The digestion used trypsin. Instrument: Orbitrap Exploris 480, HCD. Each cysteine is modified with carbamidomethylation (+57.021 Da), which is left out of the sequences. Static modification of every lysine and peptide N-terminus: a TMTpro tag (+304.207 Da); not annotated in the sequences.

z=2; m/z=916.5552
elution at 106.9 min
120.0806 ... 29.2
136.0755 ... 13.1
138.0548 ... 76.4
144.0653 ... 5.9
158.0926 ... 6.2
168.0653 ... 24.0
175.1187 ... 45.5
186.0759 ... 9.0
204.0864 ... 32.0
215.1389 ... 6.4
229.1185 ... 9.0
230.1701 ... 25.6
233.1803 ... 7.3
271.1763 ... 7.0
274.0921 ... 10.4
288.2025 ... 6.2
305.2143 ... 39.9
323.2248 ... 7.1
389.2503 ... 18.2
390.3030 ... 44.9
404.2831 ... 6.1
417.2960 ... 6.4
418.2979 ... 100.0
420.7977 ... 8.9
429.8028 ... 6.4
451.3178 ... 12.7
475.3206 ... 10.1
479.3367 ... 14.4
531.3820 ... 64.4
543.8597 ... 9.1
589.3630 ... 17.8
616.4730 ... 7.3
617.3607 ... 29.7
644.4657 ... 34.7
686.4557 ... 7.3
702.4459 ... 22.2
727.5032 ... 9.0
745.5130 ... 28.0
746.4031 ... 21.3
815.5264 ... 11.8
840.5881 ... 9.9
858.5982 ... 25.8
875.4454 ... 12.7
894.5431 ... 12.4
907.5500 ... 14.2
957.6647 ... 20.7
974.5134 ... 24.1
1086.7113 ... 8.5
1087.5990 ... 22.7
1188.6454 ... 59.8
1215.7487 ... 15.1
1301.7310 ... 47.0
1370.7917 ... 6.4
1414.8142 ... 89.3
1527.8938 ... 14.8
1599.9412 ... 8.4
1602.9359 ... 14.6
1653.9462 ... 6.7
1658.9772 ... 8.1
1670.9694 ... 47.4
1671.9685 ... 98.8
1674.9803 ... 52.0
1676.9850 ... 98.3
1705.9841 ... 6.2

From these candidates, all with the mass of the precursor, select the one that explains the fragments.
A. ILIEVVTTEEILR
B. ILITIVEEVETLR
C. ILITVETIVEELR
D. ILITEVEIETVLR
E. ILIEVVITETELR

B

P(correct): 0.99
Interpreted peaks:
ion	m/z
y(1)-NH3	158.09
y(1)	175.12
internal IT	215.14
internal VE	229.12
y(2)-NH3	271.18
y(2)	288.20
tag ion	305.21
y(3)	389.25
a(1)	390.30
b(1)	418.30
b(2)	531.38
a(3)	616.47
y(5)	617.36
b(3)	644.47
b(4)-H2O	727.50
b(4)	745.51
y(6)	746.40
b(5)-H2O	840.59
b(5)	858.60
y(7)	875.45
parent-H2O(2+)	907.55
b(6)	957.66
y(8)	974.51
b(7)	1086.71
y(9)	1087.60
y(10)	1188.65
b(8)	1215.75
y(11)	1301.73
y(12)	1414.81